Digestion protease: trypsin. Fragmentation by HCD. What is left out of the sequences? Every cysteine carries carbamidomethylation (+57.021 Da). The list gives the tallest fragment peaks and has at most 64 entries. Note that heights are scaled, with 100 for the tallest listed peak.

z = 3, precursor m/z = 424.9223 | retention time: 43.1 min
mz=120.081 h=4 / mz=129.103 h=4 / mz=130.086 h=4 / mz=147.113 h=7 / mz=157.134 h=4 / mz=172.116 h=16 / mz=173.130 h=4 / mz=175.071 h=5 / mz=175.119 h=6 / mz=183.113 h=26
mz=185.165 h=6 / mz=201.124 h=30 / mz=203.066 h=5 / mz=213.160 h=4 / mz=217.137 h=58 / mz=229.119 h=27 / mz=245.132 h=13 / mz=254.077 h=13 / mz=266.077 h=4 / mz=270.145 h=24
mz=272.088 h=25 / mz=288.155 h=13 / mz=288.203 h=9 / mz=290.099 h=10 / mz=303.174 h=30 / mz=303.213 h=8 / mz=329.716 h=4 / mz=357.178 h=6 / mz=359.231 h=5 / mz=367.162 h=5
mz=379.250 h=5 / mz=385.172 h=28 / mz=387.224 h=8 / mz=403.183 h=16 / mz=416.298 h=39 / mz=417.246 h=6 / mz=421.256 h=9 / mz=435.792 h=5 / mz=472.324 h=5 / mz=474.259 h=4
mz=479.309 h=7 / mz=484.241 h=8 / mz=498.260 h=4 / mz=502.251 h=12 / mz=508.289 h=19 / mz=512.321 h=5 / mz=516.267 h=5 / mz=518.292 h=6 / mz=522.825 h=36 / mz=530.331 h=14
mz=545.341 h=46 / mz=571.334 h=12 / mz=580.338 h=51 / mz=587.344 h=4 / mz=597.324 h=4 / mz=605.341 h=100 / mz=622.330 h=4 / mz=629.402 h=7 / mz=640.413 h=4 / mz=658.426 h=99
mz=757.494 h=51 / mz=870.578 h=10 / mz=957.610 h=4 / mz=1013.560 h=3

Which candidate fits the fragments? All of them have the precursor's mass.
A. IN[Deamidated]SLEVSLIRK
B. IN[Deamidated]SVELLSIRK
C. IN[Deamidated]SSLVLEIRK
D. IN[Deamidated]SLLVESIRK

C. The number of matched b and y ions is 8 for A, 8 for B, 17 for C and 8 for D.

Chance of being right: 0.99
Peak assignments: 147.11 -> y1; 303.21 -> y2; 416.30 -> y3; 545.34 -> y4; 658.43 -> y5; 329.72 -> y5(2+); 757.49 -> y6; 379.25 -> y6(2+); 870.58 -> y7; 435.79 -> y7(2+); 957.61 -> y8; 479.31 -> y8(2+); 522.83 -> y9(2+); 580.34 -> y10(2+); 229.12 -> b2; 403.18 -> b4; 516.27 -> b5; 129.10 -> y1-18; 130.09 -> y1-17; 640.41 -> y5-18; 571.33 -> y10-18(2+); 385.17 -> b4-18; 498.26 -> b5-18; 597.32 -> b6-18; 201.12 -> a2; 288.16 -> a3; 175.07 -> int(SS); 185.17 -> int(LV-28); 203.07 -> int(N[Deamidated]S); 213.16 -> int(LV); 272.09 -> int(N[Deamidated]SS-18); 290.10 -> int(N[Deamidated]SS); 387.22 -> int(SSLV); 512.32 -> int(LEIR)